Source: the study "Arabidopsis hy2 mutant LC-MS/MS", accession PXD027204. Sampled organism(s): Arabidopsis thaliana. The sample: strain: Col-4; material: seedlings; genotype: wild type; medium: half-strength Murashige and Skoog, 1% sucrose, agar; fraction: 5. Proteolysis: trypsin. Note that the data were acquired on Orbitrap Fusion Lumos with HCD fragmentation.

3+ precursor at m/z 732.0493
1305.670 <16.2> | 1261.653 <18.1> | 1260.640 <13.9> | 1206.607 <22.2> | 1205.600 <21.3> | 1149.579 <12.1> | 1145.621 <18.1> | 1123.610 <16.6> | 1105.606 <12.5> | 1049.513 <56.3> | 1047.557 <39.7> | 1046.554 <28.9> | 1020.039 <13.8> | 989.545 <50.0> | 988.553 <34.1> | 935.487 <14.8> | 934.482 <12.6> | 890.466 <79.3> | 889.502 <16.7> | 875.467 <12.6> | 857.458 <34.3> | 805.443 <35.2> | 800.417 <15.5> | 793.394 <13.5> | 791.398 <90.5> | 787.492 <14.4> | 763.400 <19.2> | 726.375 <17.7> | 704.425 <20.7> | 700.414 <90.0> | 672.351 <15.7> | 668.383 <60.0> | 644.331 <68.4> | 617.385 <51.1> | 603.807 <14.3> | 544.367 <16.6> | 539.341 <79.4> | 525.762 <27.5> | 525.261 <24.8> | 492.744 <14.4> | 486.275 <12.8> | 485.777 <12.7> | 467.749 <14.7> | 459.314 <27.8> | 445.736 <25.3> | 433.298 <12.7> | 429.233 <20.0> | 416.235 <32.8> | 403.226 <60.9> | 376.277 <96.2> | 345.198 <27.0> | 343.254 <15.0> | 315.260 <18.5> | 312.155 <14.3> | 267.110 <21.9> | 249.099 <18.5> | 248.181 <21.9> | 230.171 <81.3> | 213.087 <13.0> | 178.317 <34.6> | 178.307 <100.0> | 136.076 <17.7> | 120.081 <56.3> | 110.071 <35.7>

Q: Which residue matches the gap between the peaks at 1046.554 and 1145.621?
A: Gap of 99.067 observed, consistent with residue mass 99.068 for valine (V).

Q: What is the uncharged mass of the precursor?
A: Applying (m/z − 1.00728) × 3 yields 2193.126 Da.

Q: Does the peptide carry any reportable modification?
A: Yes. Present: a TMT 6/10/11-plex tag on the N-terminus, deamidation on N10 and a TMT 6/10/11-plex tag on K15.

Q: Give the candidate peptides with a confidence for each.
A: [+229.1629]-DAPMFVVGVN[+0.9840]EHEYK[+229.1629] - very high, 99%

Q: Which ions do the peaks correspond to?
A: [(376.277, "y1"), (791.398, "b5"), (230.171, "whole tag"), (539.341, "y2"), (890.466, "b6"), (644.331, "b4"), (403.226, "y4^2"), (668.383, "y3"), (120.081, "imm F"), (1049.513, "y6"), (989.545, "b7"), (110.071, "imm H"), (805.443, "y4"), (416.235, "b2"), (1046.554, "b8"), (525.762, "y6^2 iso1"), (345.198, "b1"), (525.261, "y6^2"), (1206.607, "y8 iso1"), (267.110, "internal EH"), (1205.600, "y8"), (763.400, "a5"), (249.099, "internal EH-H2O"), (1145.621, "b9"), (1261.653, "b10 iso1"), (136.076, "imm Y"), (726.375, "prec-NH3^3"), (935.487, "y5 iso1"), (467.749, "y5^2"), (1260.640, "b10"), (934.482, "y5")]

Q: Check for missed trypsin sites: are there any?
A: No, none.

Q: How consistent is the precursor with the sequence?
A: The calculated m/z comes out at 732.0467, for an error of +3.6 ppm.

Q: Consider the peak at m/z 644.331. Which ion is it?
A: It is b4 at m/z 644.331: the first 4 residues (DAPM), charge 1+.